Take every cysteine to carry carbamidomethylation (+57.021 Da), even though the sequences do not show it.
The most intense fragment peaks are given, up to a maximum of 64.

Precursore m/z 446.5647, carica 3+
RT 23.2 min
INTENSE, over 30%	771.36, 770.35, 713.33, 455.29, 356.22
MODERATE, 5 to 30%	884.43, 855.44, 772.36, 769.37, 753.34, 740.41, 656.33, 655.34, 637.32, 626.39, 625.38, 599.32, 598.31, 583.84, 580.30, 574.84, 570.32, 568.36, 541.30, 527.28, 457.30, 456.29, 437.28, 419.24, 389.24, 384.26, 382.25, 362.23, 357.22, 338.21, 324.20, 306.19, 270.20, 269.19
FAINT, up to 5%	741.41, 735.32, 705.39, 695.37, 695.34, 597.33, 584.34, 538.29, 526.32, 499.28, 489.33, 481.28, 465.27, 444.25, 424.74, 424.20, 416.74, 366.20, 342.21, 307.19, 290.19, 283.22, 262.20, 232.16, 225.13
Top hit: DGPRTADGIVSHL
Conf.: near certain
Chemical formula: C56H92N18O20
Monoisotopic mass: 1336.6735 Da
Explained intensity: 59%
Backbone bonds with an ion: 7 of 12
Protein: Protein disulfide-isomerase A3 (PDIA3, P30101)
Species: Homo sapiens
Neutral mass: 1336.672 Da
Order not fixed by the main ion series: D1-T5, H12-L13
Explained peaks: y2 269.19, y3 356.22, y4 455.29, y5 568.36, y6 625.38, y7 740.41, b5 527.28, b6 598.31, b7 713.33, b8 770.35, y3-H2O 338.21, y4-H2O 437.28, b6-H2O 580.30, b7-H2O 695.37, b8-NH3 753.34, y4 M+1 456.29, y7 M+1 741.41, b8 M+1 771.36

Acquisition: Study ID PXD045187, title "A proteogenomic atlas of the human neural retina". The specimen is from Homo sapiens. Experimental condition: material: neural retina; clinical group: healthy (no visual impairment). Proteolytic enzyme: chymotrypsin. Mass spectrometer: timsTOF Pro 2. Fragment masses are of low resolution, good to about 0.5 m/z.